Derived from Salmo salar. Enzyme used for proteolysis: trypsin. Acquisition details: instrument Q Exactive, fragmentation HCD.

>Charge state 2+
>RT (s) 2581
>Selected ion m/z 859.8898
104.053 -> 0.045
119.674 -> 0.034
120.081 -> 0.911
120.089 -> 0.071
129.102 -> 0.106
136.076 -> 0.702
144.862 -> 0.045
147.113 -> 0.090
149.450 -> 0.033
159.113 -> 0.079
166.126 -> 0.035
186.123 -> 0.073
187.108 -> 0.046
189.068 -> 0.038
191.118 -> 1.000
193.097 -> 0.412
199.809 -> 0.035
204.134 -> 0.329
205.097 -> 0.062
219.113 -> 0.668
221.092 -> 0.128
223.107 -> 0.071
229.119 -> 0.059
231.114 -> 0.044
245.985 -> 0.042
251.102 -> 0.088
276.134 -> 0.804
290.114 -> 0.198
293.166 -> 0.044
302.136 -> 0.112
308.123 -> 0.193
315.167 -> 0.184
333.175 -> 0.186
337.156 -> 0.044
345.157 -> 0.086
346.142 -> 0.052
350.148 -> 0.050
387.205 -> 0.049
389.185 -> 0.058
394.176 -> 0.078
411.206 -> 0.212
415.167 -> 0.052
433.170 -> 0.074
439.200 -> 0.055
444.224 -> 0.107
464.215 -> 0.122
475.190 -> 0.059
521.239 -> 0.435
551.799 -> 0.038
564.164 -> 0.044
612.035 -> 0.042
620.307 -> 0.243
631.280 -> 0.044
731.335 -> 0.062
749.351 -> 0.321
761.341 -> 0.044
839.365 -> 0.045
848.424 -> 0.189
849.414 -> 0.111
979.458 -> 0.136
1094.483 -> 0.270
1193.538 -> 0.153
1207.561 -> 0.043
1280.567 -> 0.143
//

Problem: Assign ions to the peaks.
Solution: y1 = 147.113, y2 = 204.134, y3 = 333.175, y4 = 464.215, y5 = 521.239, y6 = 620.307, y7 = 749.351, y8 = 848.424, y9 = 979.458, y10 = 1094.483, b2 = 219.113, b3 = 276.134, b4 = 439.200, y1-H2O = 129.102, y2-H2O = 186.123, y2-NH3 = 187.108, y3-H2O = 315.167, y7-H2O = 731.335, a2 = 191.118, a4 = 411.206, internal-GM = 189.068, internal-GY-CO = 193.097, internal-FG = 205.097, internal-GY = 221.092, internal-YS-CO = 223.107, internal-VE = 229.119, internal-YS = 251.102, internal-GYS-H2O = 290.114, internal-SVD = 302.136, internal-GYS = 308.123, internal-VDM = 346.142, Imm-M = 104.053, Imm-F = 120.081, Imm-Y = 136.076

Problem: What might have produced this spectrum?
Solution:
1. AFGYSVDMVEVGMEGK, secure, 99%

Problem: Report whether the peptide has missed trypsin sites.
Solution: No.

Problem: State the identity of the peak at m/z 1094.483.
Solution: The identity of the m/z 1094.483 peak is y10: the last 10 residues (DMVEVGMEGK), charge 1+.

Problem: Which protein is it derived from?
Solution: Apolipoprotein B-100 (LOC123723740, A0A1S3M8S7), residues 651 to 666; it is shared, with other genes numbering 1.

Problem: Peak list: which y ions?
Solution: y1, y2, y3, y4, y5, y6, y7, y8, y9 and y10.